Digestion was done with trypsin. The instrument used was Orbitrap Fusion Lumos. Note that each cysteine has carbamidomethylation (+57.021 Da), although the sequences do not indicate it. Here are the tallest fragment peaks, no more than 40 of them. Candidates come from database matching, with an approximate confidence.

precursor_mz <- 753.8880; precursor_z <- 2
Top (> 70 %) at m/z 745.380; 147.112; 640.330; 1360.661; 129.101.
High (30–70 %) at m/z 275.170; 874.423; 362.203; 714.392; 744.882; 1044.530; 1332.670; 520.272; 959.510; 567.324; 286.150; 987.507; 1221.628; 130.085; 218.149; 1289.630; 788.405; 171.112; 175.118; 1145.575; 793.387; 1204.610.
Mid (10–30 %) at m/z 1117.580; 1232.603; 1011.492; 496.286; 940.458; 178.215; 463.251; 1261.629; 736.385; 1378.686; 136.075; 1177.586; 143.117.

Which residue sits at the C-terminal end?
Lysine, i.e. K.

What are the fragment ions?
147.112 [y1 +K], 218.149 [y2 +A], 275.170 [y3 +G], 362.203 [y4 +S], 463.251 [y5 +T], 520.272 [y6 +G], 793.387 [y8 +CL], 940.458 [y9 +F], 1011.492 [y10 +A], 1221.628 [y12 +PL], 286.150 [b2 +RE], 496.286 [b4 +PL], 567.324 [b5 +A], 714.392 [b6 +F], 874.423 [b7 +C], 987.507 [b8 +L], 1044.530 [b9 +G], 1145.575 [b10 +T], 1232.603 [b11 +S], 1289.630 [b12 +G], 1360.661 [b13 +A], 129.101 [y1-H2O], 130.085 [y1-NH3], 1204.610 [y12-NH3], 1332.670 [y13-H2O], 959.510 [a8], 1117.580 [a10], 1261.629 [a12], 744.882 [p-H2O++], 745.380 [p-NH3++], 143.117 [internal-LG-CO], 171.112 [internal-LG]

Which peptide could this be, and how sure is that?
REPLAFCLGTSGAK, 99%